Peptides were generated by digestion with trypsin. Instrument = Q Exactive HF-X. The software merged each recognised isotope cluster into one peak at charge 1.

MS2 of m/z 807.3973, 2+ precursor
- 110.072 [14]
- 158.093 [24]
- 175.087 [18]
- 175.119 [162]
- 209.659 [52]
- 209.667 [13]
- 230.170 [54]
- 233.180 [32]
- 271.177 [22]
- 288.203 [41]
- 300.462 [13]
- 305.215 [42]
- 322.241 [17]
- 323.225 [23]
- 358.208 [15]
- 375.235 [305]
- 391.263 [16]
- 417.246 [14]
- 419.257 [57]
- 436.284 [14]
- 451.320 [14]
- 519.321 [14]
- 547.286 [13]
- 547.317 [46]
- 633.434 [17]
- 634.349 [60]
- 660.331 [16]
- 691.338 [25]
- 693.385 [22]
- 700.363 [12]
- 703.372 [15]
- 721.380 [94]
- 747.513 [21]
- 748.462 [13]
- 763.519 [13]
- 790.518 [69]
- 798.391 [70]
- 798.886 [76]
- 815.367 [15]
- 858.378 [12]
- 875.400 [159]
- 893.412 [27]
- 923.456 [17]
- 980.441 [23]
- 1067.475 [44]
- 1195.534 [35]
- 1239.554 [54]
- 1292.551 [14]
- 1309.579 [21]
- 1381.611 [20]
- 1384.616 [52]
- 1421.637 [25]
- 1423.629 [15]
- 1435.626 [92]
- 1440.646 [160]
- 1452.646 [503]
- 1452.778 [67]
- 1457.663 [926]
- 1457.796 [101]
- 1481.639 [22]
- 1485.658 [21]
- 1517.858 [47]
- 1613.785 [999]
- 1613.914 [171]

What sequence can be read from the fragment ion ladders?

The 2+ precursor ion, m/z 807.3973, has neutral mass 1612.780 Da.

Here is the y series, read from the C-terminus and starting from water plus a proton (19.018):
y1 175.119: +156.101 = R
y2 288.203: +113.084 = L/I
y3 375.235: +87.032 = S
y5 547.286: +172.051 = a gap consistent with D + G
y7 691.338: +144.052 = a gap consistent with G + S
y ion 893.412: +202.074 = a gap consistent with A + M, or D + S
y ion 980.441: +87.029 = S
y ion 1067.475: +87.034 = S
y ion 1195.534: +128.059 = Q
Remaining mass between the last y ion and MH+: 418.25 = N with the terminal +304.21

Starting from a proton (1.007), the b series reads from the N-terminus:
b1 419.257: +418.250 = N with the terminal +304.21
b2 547.317: +128.060 = Q
b3 634.349: +87.032 = S
b4 721.380: +87.031 = S
b ion 923.456: +202.076 = a gap consistent with A + M, or D + S, or T + T
b ion 1239.554: +316.098 = a gap, not read here
The last b ion falls 356.22 short of MH+ minus water, which corresponds to a gap, not read here

Putting the steps together: [+304.2071]-NQSS[202.076][144.052][172.051]SLR. This is not a full sequence. I and L are not distinguished.

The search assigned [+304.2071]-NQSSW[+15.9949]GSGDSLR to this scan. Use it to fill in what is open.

Gap 202.076 -> W[+15.9949] (202.074)
Gap 144.052 -> GS (144.053)
Gap 172.051 -> GD (172.048)
Peptide mass: 1612.777 Da (calculated).

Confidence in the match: 90%
Explained peaks: 175.119 -> y1; 288.203 -> y2; 375.235 -> y3; 547.286 -> y5; 691.338 -> y7; 893.412 -> y8; 980.441 -> y9; 1067.475 -> y10; 1195.534 -> y11; 419.257 -> b1; 547.317 -> b2; 634.349 -> b3; 721.380 -> b4; 923.456 -> b5; 1239.554 -> b9; 158.093 -> y1-17; 271.177 -> y2-17; 358.208 -> y3-17; 875.400 -> y8-18; 703.372 -> b4-18; 391.263 -> a1; 519.321 -> a2; 693.385 -> a4; 798.391 -> precursor-18^2; 798.886 -> precursor-17^2; 1613.785 -> precursor; 305.215 -> tag ion